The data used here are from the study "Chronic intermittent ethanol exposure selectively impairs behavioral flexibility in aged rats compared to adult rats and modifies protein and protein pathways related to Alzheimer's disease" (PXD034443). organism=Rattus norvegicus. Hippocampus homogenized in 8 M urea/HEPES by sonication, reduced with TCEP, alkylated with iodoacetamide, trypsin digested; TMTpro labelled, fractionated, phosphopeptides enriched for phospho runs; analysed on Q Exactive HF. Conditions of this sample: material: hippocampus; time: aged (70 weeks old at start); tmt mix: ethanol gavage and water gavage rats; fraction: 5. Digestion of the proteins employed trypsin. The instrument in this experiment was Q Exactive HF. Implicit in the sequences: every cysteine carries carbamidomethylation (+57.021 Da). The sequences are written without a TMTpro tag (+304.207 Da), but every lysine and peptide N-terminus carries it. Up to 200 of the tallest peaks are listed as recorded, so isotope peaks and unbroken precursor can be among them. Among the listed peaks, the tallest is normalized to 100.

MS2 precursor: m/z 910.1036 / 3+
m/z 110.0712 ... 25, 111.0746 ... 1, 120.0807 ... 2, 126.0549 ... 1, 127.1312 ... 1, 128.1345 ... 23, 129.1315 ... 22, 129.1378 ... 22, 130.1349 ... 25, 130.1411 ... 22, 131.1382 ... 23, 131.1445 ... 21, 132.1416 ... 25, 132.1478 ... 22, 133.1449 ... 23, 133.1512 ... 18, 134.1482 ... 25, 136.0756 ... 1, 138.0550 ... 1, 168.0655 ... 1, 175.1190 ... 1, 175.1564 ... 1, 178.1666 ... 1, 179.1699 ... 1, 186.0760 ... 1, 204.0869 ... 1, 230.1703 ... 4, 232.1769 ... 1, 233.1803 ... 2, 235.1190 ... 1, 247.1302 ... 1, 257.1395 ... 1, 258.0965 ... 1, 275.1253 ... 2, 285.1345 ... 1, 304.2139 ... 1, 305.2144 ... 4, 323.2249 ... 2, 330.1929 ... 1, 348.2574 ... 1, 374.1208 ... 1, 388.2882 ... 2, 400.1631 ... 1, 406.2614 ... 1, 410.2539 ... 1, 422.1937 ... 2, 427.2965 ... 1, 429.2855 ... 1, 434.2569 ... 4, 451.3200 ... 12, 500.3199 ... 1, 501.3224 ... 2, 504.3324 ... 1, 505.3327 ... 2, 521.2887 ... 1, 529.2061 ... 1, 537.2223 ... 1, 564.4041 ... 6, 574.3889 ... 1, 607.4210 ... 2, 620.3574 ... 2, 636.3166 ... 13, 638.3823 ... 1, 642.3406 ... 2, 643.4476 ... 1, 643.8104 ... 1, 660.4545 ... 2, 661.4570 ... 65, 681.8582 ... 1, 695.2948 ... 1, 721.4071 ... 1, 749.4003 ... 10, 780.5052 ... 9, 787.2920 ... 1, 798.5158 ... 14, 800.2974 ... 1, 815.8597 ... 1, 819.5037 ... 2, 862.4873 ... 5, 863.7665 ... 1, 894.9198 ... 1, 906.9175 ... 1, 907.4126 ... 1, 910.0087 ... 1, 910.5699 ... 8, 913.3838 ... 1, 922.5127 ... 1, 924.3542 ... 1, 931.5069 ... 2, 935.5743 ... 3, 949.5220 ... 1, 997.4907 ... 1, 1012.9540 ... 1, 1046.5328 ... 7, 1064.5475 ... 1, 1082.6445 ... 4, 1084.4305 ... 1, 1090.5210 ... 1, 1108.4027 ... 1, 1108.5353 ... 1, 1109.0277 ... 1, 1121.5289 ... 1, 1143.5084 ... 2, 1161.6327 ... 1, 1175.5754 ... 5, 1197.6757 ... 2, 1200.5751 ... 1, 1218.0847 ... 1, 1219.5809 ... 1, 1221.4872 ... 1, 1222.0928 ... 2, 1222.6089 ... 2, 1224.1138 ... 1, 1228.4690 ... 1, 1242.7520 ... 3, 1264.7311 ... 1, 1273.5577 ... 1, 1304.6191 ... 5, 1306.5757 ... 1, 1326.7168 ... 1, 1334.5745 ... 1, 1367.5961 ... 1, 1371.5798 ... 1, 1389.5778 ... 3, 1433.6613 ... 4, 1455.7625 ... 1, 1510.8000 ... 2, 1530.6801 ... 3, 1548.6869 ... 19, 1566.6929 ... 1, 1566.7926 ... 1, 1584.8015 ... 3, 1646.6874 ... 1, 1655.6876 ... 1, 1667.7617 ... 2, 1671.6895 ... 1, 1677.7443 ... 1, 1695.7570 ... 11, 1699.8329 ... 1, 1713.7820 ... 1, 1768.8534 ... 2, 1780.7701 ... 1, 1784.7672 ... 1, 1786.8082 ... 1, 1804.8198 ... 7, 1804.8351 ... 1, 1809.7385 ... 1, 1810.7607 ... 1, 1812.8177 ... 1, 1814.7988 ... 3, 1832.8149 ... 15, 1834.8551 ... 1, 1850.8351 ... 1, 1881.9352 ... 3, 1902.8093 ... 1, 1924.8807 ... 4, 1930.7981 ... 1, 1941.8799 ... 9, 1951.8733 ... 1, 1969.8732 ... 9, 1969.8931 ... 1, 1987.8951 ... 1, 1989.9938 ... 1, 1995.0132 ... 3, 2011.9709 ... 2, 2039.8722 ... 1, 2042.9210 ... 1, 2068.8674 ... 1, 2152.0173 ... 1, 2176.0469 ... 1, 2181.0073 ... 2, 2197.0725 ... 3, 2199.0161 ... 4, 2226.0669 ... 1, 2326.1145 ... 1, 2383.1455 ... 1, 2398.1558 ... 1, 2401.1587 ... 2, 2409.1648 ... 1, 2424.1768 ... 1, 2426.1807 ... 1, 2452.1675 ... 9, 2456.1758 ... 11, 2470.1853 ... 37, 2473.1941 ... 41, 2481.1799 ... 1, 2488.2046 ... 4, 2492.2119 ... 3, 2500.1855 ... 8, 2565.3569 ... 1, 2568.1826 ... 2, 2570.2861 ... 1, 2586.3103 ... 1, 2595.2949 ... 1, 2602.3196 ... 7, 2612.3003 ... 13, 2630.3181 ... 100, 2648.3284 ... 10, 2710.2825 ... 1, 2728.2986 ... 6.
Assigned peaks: y1 (451.3200), y2 (564.4041), y3 (661.4570), y4 (798.5158), y5 (935.5743), y6 (1082.6445), y7 (1197.6757), y8 (1326.7168), y9 (1455.7625), y10 (1584.8015), y11 (1699.8329), b1 (434.2569), b2 (521.2887), b3 (636.3166), b4 (749.4003), b5 (862.4873), b8 (1273.5577), b13 (1930.7981), y3-H2O (643.4476), y4-H2O (780.5052), y10-H2O (1566.7926), y12-H3PO4 (1768.8534), y13-H3PO4 (1881.9352), y14-H3PO4 (1995.0132), y16-H3PO4 (2197.0725), b6-H3PO4 (931.5069), b7-H3PO4 (1046.5328), b8-H3PO4 (1175.5754), b9-H3PO4 (1304.6191), b10-H3PO4 (1433.6613), b11-H3PO4 (1548.6869), b12-H3PO4 (1695.7570), b13-H3PO4 (1832.8149), b14-H3PO4 (1969.8732), a1 (406.2614), a4 (721.4071), a13 (1902.8093), precursor (2728.2986), internal-HP (235.1190), internal-HH-CO (247.1302), internal-FH-CO (257.1395), internal-HH (275.1253), internal-FH (285.1345), internal-DEE (374.1208), internal-DFH (400.1631), internal-FHH (422.1937), internal-EDFH (529.2061), internal-DFHH (537.2223), immonium H (110.0712), immonium F (120.0807), whole tag (305.2144), tag reporter (127.1312), tag reporter (128.1345), tag reporter (129.1315), tag reporter (129.1378), tag reporter (130.1349), tag reporter (130.1411), tag reporter (131.1382), tag reporter (131.1445), tag reporter (132.1416), tag reporter (132.1478), tag reporter (133.1449), tag reporter (133.1512), tag reporter (134.1482), immonium H isotope (111.0746)
Suggested sequence: ESDILS[+79.9663]DEEEDFHHPLK (confidence 98%)
PTMs: phosphorylation on S6
Precursor mass error: -1.3 ppm
Bond coverage: 16 of 16
Source protein: TIAM Rac1 associated GEF 2 (Tiam2, D3ZMS5)
Position in protein: 1583-1599
Protein's organism: Rattus norvegicus
Neutral mass: 2727.289 Da
Residues the ladder does not order: none